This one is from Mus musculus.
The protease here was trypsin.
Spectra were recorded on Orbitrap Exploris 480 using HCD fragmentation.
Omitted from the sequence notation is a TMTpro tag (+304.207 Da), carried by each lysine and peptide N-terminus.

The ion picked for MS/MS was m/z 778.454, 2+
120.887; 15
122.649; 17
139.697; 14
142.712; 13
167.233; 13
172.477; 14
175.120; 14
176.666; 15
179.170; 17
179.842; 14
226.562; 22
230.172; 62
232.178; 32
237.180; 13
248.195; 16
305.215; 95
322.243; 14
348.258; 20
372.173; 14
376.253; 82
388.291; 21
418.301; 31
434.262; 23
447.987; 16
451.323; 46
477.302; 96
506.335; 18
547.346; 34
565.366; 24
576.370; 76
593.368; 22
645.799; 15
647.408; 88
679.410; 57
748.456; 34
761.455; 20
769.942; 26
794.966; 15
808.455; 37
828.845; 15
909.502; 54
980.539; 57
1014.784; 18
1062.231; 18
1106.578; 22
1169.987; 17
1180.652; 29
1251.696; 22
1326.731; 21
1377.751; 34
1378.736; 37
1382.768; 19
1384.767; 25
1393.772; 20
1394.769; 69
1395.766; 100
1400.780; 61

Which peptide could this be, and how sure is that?
ATVATENNK, probability 0.99

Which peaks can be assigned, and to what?
305.215 intact tag | 348.258 a1 | 376.253 b1 | 451.323 y1 | 477.302 b2 | 565.366 y2 | 576.370 b3 | 647.408 b4 | 679.410 y3 | 748.456 b5 | 769.942 prec-NH3++ | 808.455 y4 | 909.502 y5 | 980.539 y6 | 1180.652 y8

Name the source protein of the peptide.
E3 ubiquitin-protein ligase UBR5 (Ubr5, Q80TP3), residues 428 to 436.

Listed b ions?
b1, b2, b3, b4 and b5.

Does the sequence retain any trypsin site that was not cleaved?
Zero.